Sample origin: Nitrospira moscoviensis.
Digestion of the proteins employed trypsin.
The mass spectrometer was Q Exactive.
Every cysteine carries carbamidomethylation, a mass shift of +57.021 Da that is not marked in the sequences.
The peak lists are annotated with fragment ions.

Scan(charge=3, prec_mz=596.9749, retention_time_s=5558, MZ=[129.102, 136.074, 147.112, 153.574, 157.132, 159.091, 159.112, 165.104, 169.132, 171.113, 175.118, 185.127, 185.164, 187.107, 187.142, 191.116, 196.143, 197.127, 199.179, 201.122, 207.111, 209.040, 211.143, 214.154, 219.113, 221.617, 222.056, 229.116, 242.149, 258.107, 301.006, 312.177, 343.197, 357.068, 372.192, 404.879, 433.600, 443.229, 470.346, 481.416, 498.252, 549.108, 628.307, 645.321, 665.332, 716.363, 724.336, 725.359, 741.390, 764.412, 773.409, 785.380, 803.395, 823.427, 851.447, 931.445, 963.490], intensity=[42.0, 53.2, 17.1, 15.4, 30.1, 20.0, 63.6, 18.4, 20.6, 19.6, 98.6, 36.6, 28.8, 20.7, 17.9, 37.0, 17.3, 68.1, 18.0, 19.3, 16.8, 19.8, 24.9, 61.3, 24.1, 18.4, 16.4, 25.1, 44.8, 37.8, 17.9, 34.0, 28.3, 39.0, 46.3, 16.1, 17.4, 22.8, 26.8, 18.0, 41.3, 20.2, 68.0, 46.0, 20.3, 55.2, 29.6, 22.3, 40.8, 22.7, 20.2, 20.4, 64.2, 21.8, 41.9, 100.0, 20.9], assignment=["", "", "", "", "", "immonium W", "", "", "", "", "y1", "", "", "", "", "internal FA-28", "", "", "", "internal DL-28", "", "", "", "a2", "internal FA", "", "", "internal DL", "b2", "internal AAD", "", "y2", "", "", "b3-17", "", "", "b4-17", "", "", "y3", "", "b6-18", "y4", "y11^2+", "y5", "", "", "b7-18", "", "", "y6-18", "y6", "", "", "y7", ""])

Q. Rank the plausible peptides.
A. QLFAADLVQSAFWHR
Reliability: 99%

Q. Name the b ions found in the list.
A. b2.

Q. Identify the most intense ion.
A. It is y7 at m/z 931.445: the last 7 residues (QSAFWHR), charge 1+.

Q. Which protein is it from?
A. Uncharacterized protein (NITMOv2_2335, A0A0K2GCR6), residues 514 to 528.